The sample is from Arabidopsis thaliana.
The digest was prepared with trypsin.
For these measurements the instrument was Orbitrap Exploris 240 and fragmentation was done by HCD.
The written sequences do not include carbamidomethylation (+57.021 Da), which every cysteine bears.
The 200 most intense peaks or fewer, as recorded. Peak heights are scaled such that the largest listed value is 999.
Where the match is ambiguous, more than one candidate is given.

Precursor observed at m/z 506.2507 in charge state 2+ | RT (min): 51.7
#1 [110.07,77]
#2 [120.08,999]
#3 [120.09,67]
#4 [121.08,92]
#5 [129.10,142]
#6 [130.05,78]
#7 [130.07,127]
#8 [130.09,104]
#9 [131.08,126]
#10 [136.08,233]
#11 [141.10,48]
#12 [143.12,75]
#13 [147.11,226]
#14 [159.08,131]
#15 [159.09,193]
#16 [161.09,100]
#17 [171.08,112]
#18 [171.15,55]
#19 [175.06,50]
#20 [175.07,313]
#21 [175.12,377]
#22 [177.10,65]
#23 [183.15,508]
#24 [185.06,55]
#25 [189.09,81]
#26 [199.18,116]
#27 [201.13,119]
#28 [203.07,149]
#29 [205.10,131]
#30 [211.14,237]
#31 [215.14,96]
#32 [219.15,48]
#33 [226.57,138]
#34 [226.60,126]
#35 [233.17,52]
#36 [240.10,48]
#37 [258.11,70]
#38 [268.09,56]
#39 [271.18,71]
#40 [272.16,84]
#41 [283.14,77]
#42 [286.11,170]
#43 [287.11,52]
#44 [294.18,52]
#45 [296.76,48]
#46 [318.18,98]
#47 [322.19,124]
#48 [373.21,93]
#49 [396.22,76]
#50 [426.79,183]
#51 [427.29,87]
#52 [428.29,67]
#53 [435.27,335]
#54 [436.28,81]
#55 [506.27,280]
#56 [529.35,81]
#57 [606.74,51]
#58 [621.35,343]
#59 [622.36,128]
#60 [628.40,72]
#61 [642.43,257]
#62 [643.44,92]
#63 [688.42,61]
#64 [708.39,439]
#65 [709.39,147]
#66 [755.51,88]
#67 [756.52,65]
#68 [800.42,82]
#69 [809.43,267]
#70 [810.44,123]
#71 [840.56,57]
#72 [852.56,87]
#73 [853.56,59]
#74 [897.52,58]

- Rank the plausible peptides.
  1. DSTSWLFR 0.99

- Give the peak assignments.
  120.08 = imm. F; 121.08 = imm. F isotope; 159.09 = imm. W; 161.09 = internal-ST-CO; 171.08 = internal-ST-H2O; 175.07 = a2; 175.12 = y1; 185.06 = b2-H2O; 189.09 = internal-ST; 203.07 = b2; 286.11 = b3-H2O; 287.11 = b3-H2O isotope; 322.19 = y2; 396.22 = y6-H2O²⁺; 435.27 = y3; 436.28 = y3 isotope; 621.35 = y4; 622.36 = y4 isotope; 708.39 = y5; 709.39 = y5 isotope; 809.43 = y6; 810.44 = y6 isotope

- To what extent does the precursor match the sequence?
  The deviation from the calculated m/z of 506.2483 is +4.6 ppm.